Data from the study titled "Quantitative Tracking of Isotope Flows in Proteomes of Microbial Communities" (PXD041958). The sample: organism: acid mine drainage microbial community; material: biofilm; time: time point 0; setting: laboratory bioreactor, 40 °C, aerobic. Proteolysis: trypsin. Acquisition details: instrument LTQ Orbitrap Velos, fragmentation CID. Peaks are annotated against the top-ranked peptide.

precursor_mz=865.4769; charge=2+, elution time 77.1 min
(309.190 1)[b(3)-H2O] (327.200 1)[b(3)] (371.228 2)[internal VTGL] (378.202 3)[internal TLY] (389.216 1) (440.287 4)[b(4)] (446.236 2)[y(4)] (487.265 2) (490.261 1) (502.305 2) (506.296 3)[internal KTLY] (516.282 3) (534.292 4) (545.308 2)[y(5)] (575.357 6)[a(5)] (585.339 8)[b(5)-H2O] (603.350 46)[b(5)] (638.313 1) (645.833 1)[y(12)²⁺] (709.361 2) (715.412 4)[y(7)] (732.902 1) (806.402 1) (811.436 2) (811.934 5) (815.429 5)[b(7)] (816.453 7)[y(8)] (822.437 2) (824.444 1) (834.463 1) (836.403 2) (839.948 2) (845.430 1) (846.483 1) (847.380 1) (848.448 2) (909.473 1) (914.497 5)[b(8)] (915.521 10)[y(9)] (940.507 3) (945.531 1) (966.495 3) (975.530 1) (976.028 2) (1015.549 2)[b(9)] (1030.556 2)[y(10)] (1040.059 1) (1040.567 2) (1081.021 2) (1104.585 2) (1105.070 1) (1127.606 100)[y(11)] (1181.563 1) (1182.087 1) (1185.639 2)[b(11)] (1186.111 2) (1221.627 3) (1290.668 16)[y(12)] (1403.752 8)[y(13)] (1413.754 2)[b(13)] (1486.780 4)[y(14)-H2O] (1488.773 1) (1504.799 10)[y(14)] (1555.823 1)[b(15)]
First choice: PKTLYPDVTGLVEAAR
Probability correct: 99%
Chemical formula: C78H128N20O24
Explained intensity: 79%
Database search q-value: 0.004
Peptide ends: one end was not made by the enzyme
Residues whose order the peaks leave open: P1-K2, G10-L11